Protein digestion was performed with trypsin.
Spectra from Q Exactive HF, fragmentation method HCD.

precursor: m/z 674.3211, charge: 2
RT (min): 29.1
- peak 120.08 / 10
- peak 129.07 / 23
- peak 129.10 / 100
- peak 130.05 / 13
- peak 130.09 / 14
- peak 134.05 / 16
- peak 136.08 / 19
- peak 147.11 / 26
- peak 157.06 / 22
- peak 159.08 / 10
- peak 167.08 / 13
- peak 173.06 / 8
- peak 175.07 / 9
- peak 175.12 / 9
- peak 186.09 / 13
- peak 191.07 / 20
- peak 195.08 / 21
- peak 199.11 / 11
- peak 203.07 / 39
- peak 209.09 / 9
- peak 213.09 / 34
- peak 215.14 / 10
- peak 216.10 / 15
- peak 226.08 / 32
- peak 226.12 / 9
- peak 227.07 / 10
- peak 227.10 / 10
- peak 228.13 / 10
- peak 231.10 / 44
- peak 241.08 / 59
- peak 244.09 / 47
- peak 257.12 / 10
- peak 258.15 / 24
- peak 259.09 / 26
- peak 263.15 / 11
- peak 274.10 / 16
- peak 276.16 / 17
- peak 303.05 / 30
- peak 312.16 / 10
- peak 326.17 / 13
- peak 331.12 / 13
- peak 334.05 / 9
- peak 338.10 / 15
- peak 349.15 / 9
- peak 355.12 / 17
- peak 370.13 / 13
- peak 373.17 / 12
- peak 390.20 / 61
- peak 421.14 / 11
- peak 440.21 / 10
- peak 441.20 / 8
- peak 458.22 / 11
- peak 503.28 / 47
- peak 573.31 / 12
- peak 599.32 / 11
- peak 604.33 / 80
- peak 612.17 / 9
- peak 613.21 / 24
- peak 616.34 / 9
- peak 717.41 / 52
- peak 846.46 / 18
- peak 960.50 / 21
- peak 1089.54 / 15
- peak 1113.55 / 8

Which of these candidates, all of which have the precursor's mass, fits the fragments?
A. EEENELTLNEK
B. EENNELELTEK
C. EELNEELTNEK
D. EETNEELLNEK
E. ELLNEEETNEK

A - EEENELTLNEK. b and y ions matched: 10 for A, 4 for B, 6 for C, 6 for D and 3 for E.

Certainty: 99%
Assigned peaks:
147.11 y1
276.16 y2
390.20 y3
503.28 y4
604.33 y5
717.41 y6
846.46 y7
960.50 y8
1089.54 y9
259.09 b2
129.10 y1-18
130.09 y1-17
258.15 y2-18
373.17 y3-17
241.08 b2-18
370.13 b3-18
613.21 b5-18
231.10 a2
215.14 LT internal
216.10 EN-28 internal
226.08 EN-18 internal
228.13 LN internal
244.09 EN internal
458.22 NELT internal